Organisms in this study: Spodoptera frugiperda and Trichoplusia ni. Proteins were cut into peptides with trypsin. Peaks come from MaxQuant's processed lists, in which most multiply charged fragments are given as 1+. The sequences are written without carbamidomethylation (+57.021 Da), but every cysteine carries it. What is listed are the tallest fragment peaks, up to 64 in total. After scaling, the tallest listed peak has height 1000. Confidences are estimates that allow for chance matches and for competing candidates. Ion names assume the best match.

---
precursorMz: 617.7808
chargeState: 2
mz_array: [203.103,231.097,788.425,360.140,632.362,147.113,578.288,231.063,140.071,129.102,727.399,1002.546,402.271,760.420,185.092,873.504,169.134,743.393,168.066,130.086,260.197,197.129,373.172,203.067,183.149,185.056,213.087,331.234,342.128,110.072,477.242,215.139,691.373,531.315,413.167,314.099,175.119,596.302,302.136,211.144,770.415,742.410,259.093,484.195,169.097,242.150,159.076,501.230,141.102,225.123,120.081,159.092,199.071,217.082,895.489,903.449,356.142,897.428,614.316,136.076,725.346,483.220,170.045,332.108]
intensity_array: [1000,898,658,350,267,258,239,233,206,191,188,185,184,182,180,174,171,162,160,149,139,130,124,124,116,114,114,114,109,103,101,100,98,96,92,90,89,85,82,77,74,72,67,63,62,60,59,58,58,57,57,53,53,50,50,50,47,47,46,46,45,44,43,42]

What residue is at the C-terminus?
The residue is arginine (R).

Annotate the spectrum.
175.119: y1
477.242: y4
578.288: y5
691.373: y6
788.425: y7
903.449: y8
231.063: b2
332.108: b3
770.415: y7-H2O
314.099: b3-H2O
203.067: a2

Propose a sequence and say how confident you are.
DDTDPLTSNTR, 99%